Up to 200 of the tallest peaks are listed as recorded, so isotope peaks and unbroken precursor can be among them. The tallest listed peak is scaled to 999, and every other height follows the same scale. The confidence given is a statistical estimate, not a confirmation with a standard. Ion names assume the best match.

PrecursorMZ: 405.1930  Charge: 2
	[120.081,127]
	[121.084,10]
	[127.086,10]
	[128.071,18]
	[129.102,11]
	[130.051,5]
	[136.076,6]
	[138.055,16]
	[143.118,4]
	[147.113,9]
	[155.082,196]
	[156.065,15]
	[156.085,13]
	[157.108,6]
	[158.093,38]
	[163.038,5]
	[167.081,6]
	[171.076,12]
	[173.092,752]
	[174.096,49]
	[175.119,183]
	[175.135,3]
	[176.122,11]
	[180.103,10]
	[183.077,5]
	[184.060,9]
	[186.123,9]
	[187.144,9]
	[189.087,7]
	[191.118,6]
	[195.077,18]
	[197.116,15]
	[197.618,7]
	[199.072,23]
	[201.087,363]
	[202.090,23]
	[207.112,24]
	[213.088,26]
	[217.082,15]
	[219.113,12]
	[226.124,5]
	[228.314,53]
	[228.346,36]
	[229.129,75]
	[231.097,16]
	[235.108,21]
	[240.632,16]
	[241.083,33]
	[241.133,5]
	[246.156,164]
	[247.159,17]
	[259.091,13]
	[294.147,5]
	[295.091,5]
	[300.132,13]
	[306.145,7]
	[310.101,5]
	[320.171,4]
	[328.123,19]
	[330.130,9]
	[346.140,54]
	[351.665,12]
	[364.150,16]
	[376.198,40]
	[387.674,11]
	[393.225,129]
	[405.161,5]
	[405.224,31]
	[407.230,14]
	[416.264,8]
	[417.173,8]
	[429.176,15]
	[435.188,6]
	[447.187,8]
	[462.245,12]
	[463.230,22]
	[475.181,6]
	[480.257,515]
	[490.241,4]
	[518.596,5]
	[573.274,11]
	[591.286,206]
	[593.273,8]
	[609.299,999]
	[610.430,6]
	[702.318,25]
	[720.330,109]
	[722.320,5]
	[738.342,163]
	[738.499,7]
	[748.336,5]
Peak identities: y5 = 609.299 | a2 = 173.092 | y4 = 480.257 | b2 = 201.087 | y5-H2O = 591.286 | y1 = 175.119 | y2 = 246.156 | y6 = 738.342 | y3 = 393.225 | Imm-F = 120.081 | y6-H2O = 720.330 | y2-NH3 = 229.129 | int(ESF-H2O) = 346.140 | a2 isotope = 174.096 | y3-NH3 = 376.198 | y1-NH3 = 158.093 | int(EE-H2O) = 241.083 | int(SF-CO) = 207.112 | int(ES-H2O) = 199.072 | b2 isotope = 202.090 | y4-NH3 = 463.230 | int(SF) = 235.108 | y2 isotope = 247.159 | int(EE-CO) = 231.097 | y4++ = 240.632 | int(ESF) = 364.150 | int(ES) = 217.082 | int(EE) = 259.091 | int(FA) = 219.113 | y4-H2O = 462.245 | y1 isotope = 176.122 | Imm-F isotope = 121.084 | b3 = 330.130 | int(ES-CO) = 189.087 | int(SFA) = 306.145 | int(ESFA) = 435.188 | int(FA-CO) = 191.118 | y1-H2O = 157.108 | y4++ isotope = 241.133 | b2-H2O = 183.077
Rank 1: AEESFAR
Estimated probability: 0.99
Formula: C34H52N10O13; Precursor error: -0.1 ppm; Bonds covered: 6 of 6; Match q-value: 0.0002; Organism: Kingella kingae; Observed mass: 808.371 Da; Order taken from the database: none

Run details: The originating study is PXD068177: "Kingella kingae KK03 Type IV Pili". The sample material stems from Kingella kingae PYKK081. Proteomic identification of proteins in purified type IV pili from wild-type Kingella kingae strain KK03, used to find the minor pilins that make up the pilus. A single pilus preparation was analysed; the rest of the study used genetics, adherence, motility and transformation assays. The sample: strain: KK03; genotype: wild type; material: purified type IV pili; medium: chocolate agar. Cleaved with trypsin. Mass spectrometer used: Orbitrap Exploris 480.